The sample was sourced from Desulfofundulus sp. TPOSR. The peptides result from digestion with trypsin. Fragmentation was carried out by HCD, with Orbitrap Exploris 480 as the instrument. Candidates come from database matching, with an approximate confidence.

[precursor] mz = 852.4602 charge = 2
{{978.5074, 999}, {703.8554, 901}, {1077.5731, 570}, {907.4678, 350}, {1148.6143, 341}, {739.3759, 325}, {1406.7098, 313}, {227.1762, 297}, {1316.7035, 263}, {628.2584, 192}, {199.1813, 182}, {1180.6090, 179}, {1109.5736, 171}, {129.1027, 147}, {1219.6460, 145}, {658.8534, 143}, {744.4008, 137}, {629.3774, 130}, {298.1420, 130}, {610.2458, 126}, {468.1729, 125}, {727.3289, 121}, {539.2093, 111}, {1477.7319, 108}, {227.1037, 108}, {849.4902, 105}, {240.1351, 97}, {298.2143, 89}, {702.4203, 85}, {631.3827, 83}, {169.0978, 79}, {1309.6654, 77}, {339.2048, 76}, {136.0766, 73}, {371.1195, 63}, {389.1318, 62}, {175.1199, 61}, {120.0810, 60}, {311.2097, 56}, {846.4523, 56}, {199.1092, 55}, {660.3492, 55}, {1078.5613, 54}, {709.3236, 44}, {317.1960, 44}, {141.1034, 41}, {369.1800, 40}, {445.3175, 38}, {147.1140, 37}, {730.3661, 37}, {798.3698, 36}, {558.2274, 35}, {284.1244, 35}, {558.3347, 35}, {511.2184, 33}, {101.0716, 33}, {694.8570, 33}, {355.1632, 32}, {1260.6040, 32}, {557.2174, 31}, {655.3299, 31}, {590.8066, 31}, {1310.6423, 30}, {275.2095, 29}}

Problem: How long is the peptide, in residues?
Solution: A total of 16 residues.

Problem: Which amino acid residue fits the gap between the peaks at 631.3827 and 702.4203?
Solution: The residue mass of alanine (A) is 71.0371, which matches the gap of 71.0376.

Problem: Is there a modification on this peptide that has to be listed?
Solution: No, there is none to report.

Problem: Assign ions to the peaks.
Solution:
m/z 147.1140: y1
m/z 275.2095: y2
m/z 445.3175: y4
m/z 631.3827: y6
m/z 702.4203: y7
m/z 849.4902: y8
m/z 1109.5736: y10
m/z 1180.6090: y11
m/z 590.8066: y11^2
m/z 1309.6654: y12
m/z 655.3299: y12^2
m/z 1406.7098: y13
m/z 703.8554: y13^2
m/z 1477.7319: y14
m/z 739.3759: y14^2
m/z 227.1762: b2
m/z 298.2143: b3
m/z 129.1027: y1-H2O
m/z 694.8570: y13-H2O^2
m/z 730.3661: y14-H2O^2
m/z 199.1813: a2
m/z 141.1034: internal-AP-CO
m/z 169.0978: internal-AP
m/z 199.1092: internal-PE-CO
m/z 227.1037: internal-PE
m/z 298.1420: internal-APE
m/z 369.1800: internal-APEA
m/z 558.2274: internal-PEAME
m/z 120.0810: immonium F

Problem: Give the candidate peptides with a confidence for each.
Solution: LLAPEAMEFAGEGLKK (very strong)

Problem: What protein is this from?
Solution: Carbon monoxide dehydrogenase (SAMN02745219_00985, A0A1M6DNM0, Desulfofundulus thermosubterraneus), residues 508 to 523.

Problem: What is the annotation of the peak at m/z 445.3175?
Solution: That's y4 at m/z 445.3175, in other words the last 4 residues (GLKK), charge 1+.